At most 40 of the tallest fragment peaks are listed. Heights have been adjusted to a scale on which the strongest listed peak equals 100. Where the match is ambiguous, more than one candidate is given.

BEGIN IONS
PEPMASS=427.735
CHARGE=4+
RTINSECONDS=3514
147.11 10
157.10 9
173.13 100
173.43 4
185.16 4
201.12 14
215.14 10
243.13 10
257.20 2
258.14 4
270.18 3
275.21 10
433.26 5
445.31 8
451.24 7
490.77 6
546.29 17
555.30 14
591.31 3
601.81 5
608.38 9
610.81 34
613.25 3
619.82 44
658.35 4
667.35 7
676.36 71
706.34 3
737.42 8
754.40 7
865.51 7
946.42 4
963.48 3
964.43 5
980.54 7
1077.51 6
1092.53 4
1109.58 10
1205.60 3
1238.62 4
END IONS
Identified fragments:
147.11: y1
275.21: y2
445.31: y4
608.38: y5
737.42: y6
865.51: y7
433.26: y7++
980.54: y8
490.77: y8++
1109.58: y9
555.30: y9++
1238.62: y10
619.82: y10++
676.36: y11++
451.24: y11+++
754.40: y13++
201.12: b2
258.14: b3
257.20: y2-H2O
546.29: y9-H2O++
610.81: y10-H2O++
667.35: y11-H2O++
173.13: a2
157.10: internal-VG
215.14: internal-IE-CO
243.13: internal-IE
270.18: internal-GVI
Sequence: TVGVIEEDKEYGIKK
Certainty: almost certain
Modified residues: none
Molecular formula: C76H126N18O26
Calculated mass: 1706.9091 Da
Bond coverage: 12 of 14
Residues whose order the peaks leave open: T1-V2, G12-I13

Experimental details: Anaerobic cultures treated 4 h with 50 µM urolithin M6 or DMSO; cells pelleted, PBS-washed, sonicated in Tris/NaCl lysis buffer with protease inhibitors; soluble proteins analysed by untargeted LC-MS/MS on an Orbitrap Fusion. Sample conditions: material: cell lysate; treatment: vehicle (DMSO); time: 4 h. Digestion protease: trypsin. The spectra were recorded on Orbitrap Fusion.